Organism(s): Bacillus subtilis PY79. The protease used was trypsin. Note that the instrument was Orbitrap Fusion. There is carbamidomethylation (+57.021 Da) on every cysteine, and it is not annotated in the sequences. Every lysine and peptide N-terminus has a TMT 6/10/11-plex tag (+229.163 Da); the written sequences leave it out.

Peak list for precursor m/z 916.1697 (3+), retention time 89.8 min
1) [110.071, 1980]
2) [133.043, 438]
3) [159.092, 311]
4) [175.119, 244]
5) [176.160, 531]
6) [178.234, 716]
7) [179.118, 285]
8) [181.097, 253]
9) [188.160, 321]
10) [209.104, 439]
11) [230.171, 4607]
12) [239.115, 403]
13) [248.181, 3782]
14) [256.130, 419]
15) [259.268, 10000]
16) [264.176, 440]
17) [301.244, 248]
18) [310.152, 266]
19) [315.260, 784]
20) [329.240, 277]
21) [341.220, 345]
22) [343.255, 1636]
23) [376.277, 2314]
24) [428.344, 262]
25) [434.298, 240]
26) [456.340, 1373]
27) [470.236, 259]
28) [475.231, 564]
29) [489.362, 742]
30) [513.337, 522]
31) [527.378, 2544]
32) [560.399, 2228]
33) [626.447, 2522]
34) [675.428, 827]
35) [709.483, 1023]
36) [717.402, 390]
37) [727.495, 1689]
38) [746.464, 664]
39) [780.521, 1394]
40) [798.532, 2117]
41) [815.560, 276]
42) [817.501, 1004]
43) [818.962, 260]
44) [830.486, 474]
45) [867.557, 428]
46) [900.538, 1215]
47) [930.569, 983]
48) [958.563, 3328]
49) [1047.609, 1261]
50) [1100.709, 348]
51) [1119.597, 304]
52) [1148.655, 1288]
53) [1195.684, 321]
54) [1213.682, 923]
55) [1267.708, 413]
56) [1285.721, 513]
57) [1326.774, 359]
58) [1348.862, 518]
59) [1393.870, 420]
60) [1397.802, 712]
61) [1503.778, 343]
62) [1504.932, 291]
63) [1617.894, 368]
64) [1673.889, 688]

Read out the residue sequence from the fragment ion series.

The precursor is at m/z 916.1697, its charge is 3+, and its neutral mass is 2745.487 Da.

y ladder as read from the C-terminus, with water plus a proton (19.018) as the base:
y1 376.277: +357.259 = K(+229.16)
y2 489.362: +113.085 = L/I
y3 560.399: +71.037 = A
y4 675.428: +115.029 = D
y5 746.464: +71.036 = A
y6 817.501: +71.037 = A
Beyond the last y ion, up to the whole peptide (MH+): 1928.99 = an unassigned stretch

From the N-terminus, the b series, with one proton (1.007) as its origin:
b1 343.255: +342.248 = L/I with the terminal +229.16
b2 456.340: +113.085 = L/I
b3 527.378: +71.038 = A
b4 626.447: +99.069 = V
b5 727.495: +101.048 = T
b6 798.532: +71.037 = A
b7 958.563: +160.031 = C(+57.02)
b ion 1213.682: +255.119 = an unassigned stretch
b ion 1326.774: +113.092 = L/I
b ion 1397.802: +71.028 = A

Joining the ladders at b 1397.802 and y 817.501: 532.20 = an unassigned stretch

From these steps alone: LLAVTAC<255.119>LA<532.20>AADALK. Any L could be I.

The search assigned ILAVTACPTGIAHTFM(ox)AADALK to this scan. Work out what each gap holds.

255.119 = PTG (calculated 255.122)
532.20 = HTFM(ox) (calculated 532.210)
Its calculated mass is 2745.496 Da, and the precursor gives 2745.487.

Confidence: 99%
Peak labels:
* 376.277 = y1
* 489.362 = y2
* 560.399 = y3
* 675.428 = y4
* 746.464 = y5
* 817.501 = y6
* 343.255 = b1
* 456.340 = b2
* 527.378 = b3
* 626.447 = b4
* 727.495 = b5
* 798.532 = b6
* 958.563 = b7
* 1213.682 = b10
* 1326.774 = b11
* 1397.802 = b12
* 900.538 = y7-CH4SO
* 1047.609 = y8-CH4SO
* 1148.655 = y9-CH4SO
* 1285.721 = y10-CH4SO
* 1673.889 = y14-H2O
* 709.483 = b5-H2O
* 780.521 = b6-H2O
* 1195.684 = b10-H2O
* 1617.894 = b14-H2O
* 315.260 = a1
* 428.344 = a2
* 930.569 = a7
* 209.104 = internal AH
* 239.115 = internal HT
* 256.130 = internal PTG
* 310.152 = internal AHT
* 110.071 = imm H
* 133.043 = imm C(cam)
* 230.171 = whole tag